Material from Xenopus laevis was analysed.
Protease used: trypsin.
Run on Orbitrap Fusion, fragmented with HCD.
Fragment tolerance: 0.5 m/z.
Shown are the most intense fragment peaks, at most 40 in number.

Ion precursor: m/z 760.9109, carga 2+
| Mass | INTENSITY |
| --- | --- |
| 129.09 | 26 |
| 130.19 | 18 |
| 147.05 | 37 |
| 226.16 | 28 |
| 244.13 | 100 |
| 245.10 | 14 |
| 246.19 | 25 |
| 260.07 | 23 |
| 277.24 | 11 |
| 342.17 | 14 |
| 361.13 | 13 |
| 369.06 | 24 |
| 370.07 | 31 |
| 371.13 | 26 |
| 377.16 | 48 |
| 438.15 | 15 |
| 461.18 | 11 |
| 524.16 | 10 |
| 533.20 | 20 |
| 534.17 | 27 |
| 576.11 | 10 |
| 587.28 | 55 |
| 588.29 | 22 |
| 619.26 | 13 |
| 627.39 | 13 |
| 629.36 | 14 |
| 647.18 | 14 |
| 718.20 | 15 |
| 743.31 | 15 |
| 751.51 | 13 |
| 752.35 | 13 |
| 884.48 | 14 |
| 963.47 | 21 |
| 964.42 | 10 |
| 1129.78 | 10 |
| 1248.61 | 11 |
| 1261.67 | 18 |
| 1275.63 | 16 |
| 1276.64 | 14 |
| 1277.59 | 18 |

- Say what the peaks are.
  y1 +K = 147.05 | y2 +P = 244.13 | y6 = 627.39 | y8 +EK = 884.48 | y11 +TYL = 1261.67 | b2 +MQ = 260.07 | b3 +T = 361.13 | b4 +Y = 524.16 | b9^2 = 533.20 | b11 +VL = 1277.59 | y1-H2O = 129.09 | y2-H2O = 226.16 | b5-H2O = 619.26

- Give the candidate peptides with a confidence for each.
  MQTYLEKGNVLPK
Assignment confidence: 0.99

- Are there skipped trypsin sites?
  1, located after K7.

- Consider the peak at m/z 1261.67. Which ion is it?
  The peak at m/z 1261.67 comes from y11, that is, the last 11 residues (TYLEKGNVLPK), charge 1+.